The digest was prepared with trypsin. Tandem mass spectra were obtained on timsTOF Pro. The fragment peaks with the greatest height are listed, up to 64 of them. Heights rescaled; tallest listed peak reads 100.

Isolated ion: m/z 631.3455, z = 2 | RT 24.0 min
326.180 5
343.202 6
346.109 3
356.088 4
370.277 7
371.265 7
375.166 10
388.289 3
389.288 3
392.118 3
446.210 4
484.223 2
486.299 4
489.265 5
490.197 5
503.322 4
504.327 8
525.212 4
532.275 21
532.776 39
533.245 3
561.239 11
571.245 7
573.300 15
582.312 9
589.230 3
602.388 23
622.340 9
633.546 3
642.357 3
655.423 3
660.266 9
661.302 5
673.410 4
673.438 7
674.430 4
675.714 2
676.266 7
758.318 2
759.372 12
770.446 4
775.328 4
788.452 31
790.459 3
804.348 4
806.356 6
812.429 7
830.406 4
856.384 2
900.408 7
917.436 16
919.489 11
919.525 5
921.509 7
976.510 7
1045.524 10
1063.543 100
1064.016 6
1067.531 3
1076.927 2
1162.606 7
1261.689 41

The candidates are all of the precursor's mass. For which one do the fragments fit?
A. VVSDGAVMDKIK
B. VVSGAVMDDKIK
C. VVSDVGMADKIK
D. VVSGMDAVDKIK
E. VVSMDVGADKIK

It is D, VVSGMDAVDKIK. Series b and y, matched ions: 7 for A, 9 for B, 7 for C, 11 for D and 7 for E.

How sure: secure
Annotated peaks: 343.202 (b4), 371.265 (y3-NH3), 375.166 (VSGM internal), 388.289 (y3), 486.299 (y4-NH3), 503.322 (y4), 532.275 (y10 2+), 571.245 (b6-H2O), 573.300 (y11-NH3 2+), 602.388 (y5), 622.340 (precursor-H2O 2+), 655.423 (y6-H2O), 759.372 (b8), 770.446 (y7-H2O), 788.452 (y7), 856.384 (b9-H2O), 919.489 (y8), 976.510 (y9), 1045.524 (y10-H2O), 1063.543 (y10), 1162.606 (y11)